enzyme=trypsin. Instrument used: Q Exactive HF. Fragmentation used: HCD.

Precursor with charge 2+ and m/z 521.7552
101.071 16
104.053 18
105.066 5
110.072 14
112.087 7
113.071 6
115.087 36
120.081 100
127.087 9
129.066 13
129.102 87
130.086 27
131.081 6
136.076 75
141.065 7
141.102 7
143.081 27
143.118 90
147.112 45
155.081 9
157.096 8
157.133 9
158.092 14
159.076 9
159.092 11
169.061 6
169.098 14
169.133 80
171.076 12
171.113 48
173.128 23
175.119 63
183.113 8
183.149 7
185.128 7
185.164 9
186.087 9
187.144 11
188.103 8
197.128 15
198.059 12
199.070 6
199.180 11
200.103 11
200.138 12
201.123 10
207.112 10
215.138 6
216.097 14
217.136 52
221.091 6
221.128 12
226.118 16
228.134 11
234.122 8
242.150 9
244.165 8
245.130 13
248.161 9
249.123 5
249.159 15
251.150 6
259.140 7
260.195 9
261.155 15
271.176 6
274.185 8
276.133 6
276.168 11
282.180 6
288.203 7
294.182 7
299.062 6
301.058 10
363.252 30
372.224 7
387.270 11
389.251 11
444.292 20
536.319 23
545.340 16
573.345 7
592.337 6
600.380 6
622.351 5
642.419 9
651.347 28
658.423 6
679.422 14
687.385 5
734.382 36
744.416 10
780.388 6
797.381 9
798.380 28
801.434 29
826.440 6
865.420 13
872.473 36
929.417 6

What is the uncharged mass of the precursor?
It comes to 1041.496 Da, via (m/z − 1.00728) × 2.

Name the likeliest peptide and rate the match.
LMM[Oxidation]DFLTR, probability 0.99

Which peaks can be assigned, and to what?
104.053 (imm(M)), 112.087 (imm(R-NH3)), 120.081 (imm(F)), 158.092 (y1-NH3), 175.119 (y1), 217.136 (a2), 245.130 (b2), 259.140 (y2-NH3), 276.168 (y2), 372.224 (y3-NH3), 389.251 (y3), 536.319 (y4), 651.347 (y5), 734.382 (y6-CH4SO), 798.380 (y6), 865.420 (y7-CH4SO), 929.417 (y7)